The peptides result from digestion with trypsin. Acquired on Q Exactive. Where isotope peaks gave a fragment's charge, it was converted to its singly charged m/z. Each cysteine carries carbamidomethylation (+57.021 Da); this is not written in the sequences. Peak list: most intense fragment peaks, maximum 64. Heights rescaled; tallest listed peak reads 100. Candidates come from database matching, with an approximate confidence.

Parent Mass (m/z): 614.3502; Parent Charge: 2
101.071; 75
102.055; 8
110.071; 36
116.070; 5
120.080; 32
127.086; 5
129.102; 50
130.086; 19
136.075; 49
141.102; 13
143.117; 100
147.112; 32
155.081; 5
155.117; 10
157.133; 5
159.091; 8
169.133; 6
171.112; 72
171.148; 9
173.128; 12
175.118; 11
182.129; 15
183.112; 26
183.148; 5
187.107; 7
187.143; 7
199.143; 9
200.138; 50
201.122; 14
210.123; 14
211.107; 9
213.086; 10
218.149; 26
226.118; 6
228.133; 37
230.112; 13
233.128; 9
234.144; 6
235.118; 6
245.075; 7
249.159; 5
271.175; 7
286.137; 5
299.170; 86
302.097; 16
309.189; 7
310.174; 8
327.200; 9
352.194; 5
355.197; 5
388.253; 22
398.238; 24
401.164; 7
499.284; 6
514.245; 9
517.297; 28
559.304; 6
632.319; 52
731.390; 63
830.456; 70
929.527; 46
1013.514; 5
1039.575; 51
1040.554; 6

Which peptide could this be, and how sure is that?
  AVQVVVDEGLAK 99%

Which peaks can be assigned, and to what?
y1: 147.112
y2: 218.149
y4: 388.253
y5: 517.297
y6: 632.319
y7: 731.390
y8: 830.456
y9: 929.527
b2: 171.112
b3: 299.170
b4: 398.238
y1-H2O: 129.102
y1-NH3: 130.086
y2-H2O: 200.138
y2-NH3: 201.122
y5-H2O: 499.284
y10-H2O: 1039.575
y10-NH3: 1040.554
a2: 143.117
a3: 271.175
internal VV-CO: 171.148
internal VV: 199.143
internal VQ: 228.133
internal DE: 245.075
internal DEG: 302.097
internal VQV: 327.200
internal VDEG: 401.164
imm. Q: 101.071
imm. E: 102.055